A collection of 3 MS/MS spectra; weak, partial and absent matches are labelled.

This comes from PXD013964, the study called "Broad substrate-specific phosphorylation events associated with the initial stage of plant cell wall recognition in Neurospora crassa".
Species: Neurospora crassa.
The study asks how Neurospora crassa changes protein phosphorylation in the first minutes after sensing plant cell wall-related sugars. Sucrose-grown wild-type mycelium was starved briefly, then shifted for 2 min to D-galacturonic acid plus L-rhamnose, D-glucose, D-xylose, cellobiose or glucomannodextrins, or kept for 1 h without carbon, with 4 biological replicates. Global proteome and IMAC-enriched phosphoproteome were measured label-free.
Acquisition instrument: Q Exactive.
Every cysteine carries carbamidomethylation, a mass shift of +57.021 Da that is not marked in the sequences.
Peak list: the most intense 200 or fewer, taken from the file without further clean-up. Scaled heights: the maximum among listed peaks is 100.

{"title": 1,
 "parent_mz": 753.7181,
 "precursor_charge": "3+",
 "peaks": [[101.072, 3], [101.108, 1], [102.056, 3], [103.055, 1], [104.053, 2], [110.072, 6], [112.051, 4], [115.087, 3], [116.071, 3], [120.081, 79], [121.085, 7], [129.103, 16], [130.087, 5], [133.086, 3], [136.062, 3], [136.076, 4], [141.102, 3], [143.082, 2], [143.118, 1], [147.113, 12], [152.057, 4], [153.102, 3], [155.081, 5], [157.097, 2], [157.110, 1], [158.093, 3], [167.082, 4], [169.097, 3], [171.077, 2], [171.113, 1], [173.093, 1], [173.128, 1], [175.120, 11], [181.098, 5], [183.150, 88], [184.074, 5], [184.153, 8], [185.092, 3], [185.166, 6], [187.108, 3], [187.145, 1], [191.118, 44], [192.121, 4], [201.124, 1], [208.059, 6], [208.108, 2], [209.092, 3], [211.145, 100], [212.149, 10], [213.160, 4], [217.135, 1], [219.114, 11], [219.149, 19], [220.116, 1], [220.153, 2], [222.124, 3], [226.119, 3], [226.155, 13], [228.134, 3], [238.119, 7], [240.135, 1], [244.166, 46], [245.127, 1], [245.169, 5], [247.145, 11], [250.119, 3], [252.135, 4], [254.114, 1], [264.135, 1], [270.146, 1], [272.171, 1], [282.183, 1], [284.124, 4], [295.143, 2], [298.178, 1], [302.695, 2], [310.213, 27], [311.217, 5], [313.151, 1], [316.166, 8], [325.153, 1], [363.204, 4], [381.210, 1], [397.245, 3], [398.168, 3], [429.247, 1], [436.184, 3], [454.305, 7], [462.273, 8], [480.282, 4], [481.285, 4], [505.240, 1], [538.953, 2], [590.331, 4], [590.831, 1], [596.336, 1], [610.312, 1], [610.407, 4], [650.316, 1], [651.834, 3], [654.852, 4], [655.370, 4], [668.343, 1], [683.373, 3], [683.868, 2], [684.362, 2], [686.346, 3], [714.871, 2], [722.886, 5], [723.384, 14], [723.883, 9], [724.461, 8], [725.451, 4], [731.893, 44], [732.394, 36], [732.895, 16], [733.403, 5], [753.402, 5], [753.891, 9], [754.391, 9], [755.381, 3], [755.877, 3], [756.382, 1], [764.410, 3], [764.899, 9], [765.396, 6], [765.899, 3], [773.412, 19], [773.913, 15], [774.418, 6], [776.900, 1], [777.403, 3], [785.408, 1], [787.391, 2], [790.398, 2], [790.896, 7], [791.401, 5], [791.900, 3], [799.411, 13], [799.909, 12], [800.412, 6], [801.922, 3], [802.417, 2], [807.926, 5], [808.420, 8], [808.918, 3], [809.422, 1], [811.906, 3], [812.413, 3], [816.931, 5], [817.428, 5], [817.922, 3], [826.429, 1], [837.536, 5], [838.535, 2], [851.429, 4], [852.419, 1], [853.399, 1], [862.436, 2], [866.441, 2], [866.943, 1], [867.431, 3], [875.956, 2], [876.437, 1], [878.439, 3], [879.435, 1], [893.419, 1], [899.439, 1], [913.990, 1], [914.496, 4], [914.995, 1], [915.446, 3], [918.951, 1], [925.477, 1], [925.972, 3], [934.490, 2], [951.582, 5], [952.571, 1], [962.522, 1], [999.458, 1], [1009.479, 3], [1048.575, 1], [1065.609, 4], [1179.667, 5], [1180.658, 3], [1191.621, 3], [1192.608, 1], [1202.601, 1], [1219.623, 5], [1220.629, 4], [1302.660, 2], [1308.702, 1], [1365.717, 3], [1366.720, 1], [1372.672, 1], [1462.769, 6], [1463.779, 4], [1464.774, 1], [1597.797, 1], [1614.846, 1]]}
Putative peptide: no reliable match

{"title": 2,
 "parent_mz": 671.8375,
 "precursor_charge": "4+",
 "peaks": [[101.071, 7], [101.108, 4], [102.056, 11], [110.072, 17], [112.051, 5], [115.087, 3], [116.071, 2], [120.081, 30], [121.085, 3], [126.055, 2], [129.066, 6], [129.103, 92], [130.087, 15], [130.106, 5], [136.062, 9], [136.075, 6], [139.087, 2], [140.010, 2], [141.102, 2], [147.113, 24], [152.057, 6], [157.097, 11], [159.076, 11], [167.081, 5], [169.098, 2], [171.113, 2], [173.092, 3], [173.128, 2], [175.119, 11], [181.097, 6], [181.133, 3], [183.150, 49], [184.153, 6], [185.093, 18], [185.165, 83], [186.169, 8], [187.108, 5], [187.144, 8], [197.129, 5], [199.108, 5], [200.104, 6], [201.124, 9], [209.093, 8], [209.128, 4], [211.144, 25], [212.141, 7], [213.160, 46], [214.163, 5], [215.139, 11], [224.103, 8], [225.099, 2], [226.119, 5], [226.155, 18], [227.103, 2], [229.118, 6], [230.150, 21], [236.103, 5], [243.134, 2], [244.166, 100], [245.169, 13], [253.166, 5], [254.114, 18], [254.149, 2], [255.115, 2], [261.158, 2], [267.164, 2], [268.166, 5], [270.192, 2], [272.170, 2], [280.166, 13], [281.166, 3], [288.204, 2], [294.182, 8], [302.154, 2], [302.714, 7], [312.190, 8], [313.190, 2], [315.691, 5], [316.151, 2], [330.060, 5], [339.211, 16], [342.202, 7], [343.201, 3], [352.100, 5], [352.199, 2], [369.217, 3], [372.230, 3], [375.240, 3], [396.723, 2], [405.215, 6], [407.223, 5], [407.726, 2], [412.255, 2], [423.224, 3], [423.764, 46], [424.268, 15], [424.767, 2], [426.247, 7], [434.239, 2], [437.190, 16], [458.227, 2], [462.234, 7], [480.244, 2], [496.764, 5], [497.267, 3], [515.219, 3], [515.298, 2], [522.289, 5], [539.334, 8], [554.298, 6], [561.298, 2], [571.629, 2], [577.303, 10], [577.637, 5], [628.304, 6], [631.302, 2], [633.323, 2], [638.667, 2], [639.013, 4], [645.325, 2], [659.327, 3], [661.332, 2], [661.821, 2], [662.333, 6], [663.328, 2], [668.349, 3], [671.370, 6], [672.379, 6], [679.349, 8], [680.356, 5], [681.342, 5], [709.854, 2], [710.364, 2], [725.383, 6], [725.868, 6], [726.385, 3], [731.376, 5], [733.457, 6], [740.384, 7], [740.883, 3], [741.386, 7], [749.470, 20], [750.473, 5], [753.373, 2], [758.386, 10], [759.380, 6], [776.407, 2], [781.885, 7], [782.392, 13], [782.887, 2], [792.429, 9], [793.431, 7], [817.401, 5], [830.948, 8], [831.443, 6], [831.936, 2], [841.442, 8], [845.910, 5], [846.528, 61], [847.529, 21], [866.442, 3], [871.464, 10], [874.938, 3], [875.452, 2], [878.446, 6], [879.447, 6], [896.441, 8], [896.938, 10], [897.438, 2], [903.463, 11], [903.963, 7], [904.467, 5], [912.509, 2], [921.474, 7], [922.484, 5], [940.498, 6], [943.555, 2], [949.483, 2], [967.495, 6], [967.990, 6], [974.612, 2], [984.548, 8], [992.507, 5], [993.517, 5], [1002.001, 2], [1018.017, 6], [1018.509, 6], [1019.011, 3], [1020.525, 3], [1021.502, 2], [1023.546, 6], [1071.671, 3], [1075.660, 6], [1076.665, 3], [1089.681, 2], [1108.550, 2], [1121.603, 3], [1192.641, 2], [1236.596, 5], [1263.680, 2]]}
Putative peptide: none found

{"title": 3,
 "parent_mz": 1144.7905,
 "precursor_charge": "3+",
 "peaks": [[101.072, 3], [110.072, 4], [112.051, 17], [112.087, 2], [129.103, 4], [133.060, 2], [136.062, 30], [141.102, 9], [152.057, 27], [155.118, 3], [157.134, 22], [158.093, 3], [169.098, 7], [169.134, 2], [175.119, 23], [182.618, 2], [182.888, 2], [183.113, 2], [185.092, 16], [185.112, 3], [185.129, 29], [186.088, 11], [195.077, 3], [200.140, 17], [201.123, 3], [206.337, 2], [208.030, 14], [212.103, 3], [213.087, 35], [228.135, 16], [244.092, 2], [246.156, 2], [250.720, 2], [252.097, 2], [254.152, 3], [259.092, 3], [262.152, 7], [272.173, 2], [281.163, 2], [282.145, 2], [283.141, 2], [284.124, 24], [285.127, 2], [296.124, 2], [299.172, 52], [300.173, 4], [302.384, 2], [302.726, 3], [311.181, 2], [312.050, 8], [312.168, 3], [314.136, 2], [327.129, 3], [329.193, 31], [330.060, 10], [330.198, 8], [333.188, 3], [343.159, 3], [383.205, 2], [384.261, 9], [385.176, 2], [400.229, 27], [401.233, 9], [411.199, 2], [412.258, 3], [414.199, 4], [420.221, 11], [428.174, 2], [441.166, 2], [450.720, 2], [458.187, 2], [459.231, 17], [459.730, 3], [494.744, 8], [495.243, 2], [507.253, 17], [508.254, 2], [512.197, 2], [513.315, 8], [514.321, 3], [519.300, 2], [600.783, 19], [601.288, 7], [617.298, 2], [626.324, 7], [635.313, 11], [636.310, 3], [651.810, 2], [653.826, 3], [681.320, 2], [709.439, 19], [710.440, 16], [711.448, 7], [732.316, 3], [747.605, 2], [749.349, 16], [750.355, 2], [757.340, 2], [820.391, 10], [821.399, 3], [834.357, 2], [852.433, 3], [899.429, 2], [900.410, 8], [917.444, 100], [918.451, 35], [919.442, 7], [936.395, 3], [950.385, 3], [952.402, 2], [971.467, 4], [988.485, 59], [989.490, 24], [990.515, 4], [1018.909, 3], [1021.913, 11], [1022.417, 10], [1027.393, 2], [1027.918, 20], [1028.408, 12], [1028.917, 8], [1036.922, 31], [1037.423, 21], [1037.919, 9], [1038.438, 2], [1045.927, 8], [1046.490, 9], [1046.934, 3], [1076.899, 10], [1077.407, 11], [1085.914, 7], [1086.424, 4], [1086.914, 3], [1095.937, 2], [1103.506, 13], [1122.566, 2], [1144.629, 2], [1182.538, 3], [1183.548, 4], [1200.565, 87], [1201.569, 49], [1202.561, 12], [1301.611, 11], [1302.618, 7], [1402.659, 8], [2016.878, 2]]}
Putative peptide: none found